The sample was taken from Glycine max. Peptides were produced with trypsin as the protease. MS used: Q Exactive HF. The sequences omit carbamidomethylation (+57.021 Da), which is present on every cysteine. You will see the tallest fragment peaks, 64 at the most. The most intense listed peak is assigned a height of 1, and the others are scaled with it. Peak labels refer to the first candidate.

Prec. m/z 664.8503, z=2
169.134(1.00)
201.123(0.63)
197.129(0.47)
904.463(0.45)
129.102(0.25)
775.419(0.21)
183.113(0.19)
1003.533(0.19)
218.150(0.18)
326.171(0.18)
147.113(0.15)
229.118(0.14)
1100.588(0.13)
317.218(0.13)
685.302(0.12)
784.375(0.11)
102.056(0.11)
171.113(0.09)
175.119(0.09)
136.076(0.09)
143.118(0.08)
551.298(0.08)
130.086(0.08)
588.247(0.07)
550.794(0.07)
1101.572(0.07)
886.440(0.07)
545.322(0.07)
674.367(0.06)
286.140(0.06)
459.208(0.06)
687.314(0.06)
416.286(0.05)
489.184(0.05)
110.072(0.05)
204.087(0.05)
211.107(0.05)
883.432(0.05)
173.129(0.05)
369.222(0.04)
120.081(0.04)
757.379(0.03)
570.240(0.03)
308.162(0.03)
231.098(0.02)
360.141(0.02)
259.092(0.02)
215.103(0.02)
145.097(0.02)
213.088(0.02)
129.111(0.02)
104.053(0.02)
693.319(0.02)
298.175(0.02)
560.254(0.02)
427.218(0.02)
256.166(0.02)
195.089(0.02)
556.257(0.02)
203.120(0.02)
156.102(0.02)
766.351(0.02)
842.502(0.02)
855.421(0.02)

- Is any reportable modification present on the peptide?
  No modification to report.

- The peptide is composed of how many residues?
  12 amino acid residues.

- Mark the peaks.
  169.134  internal VP-CO
201.123  a2
197.129  internal VP
904.463  y8
129.102  y1-H2O
775.419  y7
1003.533  y9
218.150  y2
326.171  b3
147.113  y1
229.118  b2
1100.588  y10
317.218  y3
685.302  internal PVETEE
784.375  b7
102.056  a1
171.113  internal VA
143.118  internal VA-CO
551.298  y10(2+)+i
130.086  y1-NH3
550.794  y10(2+)
674.367  y6
459.208  internal VETE
416.286  y4
489.184  internal ETEE
211.107  b2-H2O
308.162  b3-H2O
231.098  internal ET
360.141  internal ETE
259.092  internal EE
213.088  internal ET-H2O
298.175  a3
427.218  internal PVET
556.257  internal PVETE

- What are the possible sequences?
  EVPVETEEVVAK
Assignment confidence: confident